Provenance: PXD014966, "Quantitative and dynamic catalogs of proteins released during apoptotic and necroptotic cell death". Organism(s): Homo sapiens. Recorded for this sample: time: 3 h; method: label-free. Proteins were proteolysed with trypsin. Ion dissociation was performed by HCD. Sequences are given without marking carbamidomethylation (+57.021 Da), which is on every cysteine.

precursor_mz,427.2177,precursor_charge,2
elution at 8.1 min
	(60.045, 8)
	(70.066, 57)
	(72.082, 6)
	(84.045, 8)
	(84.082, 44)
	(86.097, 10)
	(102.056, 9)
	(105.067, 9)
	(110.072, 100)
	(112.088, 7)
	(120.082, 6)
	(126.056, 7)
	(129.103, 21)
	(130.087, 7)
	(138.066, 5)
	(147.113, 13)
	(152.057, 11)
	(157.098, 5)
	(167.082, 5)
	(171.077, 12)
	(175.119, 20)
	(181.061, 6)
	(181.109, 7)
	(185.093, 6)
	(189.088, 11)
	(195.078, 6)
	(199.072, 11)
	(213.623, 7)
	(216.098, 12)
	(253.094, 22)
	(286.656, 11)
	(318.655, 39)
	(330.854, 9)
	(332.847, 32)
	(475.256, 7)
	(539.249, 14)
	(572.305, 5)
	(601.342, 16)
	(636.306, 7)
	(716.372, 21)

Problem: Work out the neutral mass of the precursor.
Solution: It is 852.421 Da, since (m/z − 1.00728) × 2 gives that value.

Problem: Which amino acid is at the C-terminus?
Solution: Arginine, symbol R.

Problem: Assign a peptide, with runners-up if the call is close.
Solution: HDQQVAR, 98%

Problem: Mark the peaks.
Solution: Imm-V = 72.082; Imm-Q-NH3 = 84.045; Imm-H = 110.072; Imm-R-NH3 = 112.088; y1 = 175.119; b2 = 253.094; y5 = 601.342; y6 = 716.372

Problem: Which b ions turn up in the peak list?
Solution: b2.